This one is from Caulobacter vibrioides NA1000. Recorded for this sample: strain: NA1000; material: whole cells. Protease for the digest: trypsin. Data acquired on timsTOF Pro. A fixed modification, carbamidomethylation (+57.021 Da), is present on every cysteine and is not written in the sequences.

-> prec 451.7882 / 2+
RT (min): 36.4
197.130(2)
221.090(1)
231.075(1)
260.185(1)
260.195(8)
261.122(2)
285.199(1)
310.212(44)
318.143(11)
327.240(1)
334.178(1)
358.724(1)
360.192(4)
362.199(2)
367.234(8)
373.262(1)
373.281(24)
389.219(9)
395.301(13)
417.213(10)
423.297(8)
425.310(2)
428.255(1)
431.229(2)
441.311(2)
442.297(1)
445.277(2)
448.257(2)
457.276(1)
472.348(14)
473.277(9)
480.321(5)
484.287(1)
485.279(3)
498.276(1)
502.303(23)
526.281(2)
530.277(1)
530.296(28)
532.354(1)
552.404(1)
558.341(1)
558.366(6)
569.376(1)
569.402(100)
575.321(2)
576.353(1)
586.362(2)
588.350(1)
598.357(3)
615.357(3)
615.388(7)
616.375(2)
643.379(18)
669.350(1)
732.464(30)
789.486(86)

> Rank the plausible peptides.
IGYPVLIK
Chance of being right: 0.99

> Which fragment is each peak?
197.130 → internal PV
221.090 → internal GY
260.195 → y2
261.122 → internal YP
285.199 → y5++
310.212 → internal PVL
318.143 → internal GYP
334.178 → b3
360.192 → internal YPV
373.281 → y3
417.213 → internal GYPV
423.297 → internal PVLI
431.229 → b4
472.348 → y4
473.277 → internal YPVL
502.303 → a5
530.296 → b5
569.402 → y5
615.388 → a6
643.379 → b6
732.464 → y6
789.486 → y7

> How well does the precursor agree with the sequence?
From the calculated m/z, 451.7891, an error of -2.0 ppm follows.

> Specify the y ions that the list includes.
y2, y3, y4, y5, y6 and y7.

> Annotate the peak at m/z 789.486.
m/z 789.486 is labelled y7, which refers to the last 7 residues (GYPVLIK), charge 1+.

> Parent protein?
Methylcrotonyl-CoA carboxylase biotin-containing subunit (CCNA_02250, A0A0H3C9X8), residues 151 to 158.